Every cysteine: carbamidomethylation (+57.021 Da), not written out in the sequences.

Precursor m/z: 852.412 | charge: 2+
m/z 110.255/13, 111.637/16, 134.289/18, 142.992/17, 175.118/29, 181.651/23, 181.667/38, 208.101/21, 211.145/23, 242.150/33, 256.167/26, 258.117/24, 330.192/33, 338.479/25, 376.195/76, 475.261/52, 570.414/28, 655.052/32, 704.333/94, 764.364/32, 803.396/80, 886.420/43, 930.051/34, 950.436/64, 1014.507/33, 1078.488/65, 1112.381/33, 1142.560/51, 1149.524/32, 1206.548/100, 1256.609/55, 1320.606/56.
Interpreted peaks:
y1: 175.118
y4: 376.195
y5: 475.261
y7: 704.333
y8: 803.396
y9: 950.436
y10: 1078.488
y11: 1149.524
y12: 1206.548
y13: 1320.606
b3: 256.167
y12-64: 1142.560
int. LQ: 242.150
Peptide: AALQNGAQM(+15.99)VNDVSGGR
Match probability: 0.99
Mods: oxidation on M9
Monoisotopic mass: 1702.8057 Da
Intensity explained: 58%
Cleavages seen: 11 of 16
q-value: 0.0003
Species: Mycobacterium tuberculosis
Observed mass: 1702.809 Da
Residues whose order the peaks leave open: A1-L3, N11-D12, S14-G16

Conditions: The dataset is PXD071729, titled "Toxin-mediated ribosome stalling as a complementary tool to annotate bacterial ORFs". Source organism: Mycobacterium tuberculosis H37Rv. Digestion of the proteins employed trypsin. Spectra were acquired on Orbitrap Eclipse.